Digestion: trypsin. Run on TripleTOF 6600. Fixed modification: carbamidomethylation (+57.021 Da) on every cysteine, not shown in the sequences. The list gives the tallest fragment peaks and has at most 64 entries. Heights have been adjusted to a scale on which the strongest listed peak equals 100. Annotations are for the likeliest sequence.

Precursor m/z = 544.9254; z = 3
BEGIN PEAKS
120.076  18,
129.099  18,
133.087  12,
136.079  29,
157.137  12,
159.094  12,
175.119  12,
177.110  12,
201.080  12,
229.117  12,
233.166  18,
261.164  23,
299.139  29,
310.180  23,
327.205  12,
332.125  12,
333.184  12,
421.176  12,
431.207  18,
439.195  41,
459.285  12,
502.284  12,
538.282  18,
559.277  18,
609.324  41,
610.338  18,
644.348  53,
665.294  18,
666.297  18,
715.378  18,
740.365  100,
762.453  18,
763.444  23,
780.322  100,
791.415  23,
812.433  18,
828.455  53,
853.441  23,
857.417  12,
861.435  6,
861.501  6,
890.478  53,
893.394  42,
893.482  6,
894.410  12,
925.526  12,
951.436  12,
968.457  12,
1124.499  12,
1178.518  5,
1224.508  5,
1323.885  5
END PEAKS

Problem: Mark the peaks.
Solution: y2 at 310.180 | y4 at 538.282 | y5 at 609.324 | y6 at 740.365 | y7 at 853.441 | y8 at 968.457 | b4 at 439.195 | b6 at 665.294 | b7 at 780.322 | b8 at 893.394 | b11 at 1224.508 | y8-NH3 at 951.436 | b4-H2O at 421.176 | int. MAE at 332.125

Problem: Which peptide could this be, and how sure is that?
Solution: VHSDPEDIMAEVYK - 99%

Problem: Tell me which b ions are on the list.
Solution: b4, b6, b7, b8 and b11.

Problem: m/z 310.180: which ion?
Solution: m/z 310.180 = y2; the last 2 residues (YK), charge 1+.

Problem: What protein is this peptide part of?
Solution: Cathepsin B-like protease 2 (LOC101494142, A0A1S2XVA7), residues 245 to 258.

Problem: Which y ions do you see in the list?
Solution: y2, y4, y5, y6, y7 and y8.